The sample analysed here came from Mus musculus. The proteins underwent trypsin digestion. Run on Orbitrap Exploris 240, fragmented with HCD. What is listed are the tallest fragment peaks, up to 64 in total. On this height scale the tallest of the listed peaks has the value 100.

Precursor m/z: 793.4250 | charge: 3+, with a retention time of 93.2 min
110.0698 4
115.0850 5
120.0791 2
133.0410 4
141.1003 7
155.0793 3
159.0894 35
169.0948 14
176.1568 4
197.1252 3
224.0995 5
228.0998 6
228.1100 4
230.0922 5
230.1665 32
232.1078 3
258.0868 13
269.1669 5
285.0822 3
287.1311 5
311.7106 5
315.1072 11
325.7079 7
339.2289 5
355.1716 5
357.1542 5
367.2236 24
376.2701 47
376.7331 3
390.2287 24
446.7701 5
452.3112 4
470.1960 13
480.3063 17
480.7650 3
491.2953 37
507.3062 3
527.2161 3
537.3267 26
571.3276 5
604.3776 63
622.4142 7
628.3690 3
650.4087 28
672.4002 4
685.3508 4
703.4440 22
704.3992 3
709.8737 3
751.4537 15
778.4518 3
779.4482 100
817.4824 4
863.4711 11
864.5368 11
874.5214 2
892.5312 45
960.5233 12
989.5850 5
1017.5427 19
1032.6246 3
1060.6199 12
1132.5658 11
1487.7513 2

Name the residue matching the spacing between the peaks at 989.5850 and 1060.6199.
Observed difference: 71.0349. Matching residue: alanine (A). Residue mass: 71.0371.

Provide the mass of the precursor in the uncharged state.
Neutral mass: 2377.253 Da; formula: (m/z − 1.00728) × 3.

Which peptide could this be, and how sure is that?
[TMT6plex]-HLGLEIPAWDGPC[Carbamidomethyl]VLDK[TMT6plex]
Confidence: 99%
Lower-ranked matches: none found

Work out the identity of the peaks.
110.0698 [imm H], 133.0410 [imm C(cam)], 141.1003 [PA-CO internal], 155.0793 [GP internal], 159.0894 [imm W], 169.0948 [PA internal], 230.0922 [PC[Carbamidomethyl]-CO internal], 230.1665 [tag ion], 258.0868 [PC[Carbamidomethyl] internal], 269.1669 [b3++], 315.1072 [GPC[Carbamidomethyl] internal], 325.7079 [b4++], 339.2289 [a1], 355.1716 [PAW internal], 357.1542 [PC[Carbamidomethyl]V internal], 367.2236 [b1], 376.2701 [y1], 390.2287 [b5++], 446.7701 [b6++], 452.3112 [a2], 470.1960 [PAWD internal], 480.3063 [b2], 480.7650 [y6++], 491.2953 [y2], 527.2161 [PAWDG internal], 537.3267 [b3], 604.3776 [y3], 622.4142 [a4], 650.4087 [b4], 703.4440 [y4], 709.8737 [b11++], 751.4537 [a5], 779.4482 [b5], 863.4711 [y5], 864.5368 [a6], 874.5214 [b6-H2O], 892.5312 [b6], 960.5233 [y6], 989.5850 [b7], 1017.5427 [y7], 1032.6246 [a8], 1060.6199 [b8], 1132.5658 [y8]

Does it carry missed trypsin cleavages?
Missed cleavages: none.

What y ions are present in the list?
y1, y2, y3, y4, y5, y6, y7 and y8.

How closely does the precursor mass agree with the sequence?
Computed m/z 793.4363, giving -14.2 ppm error.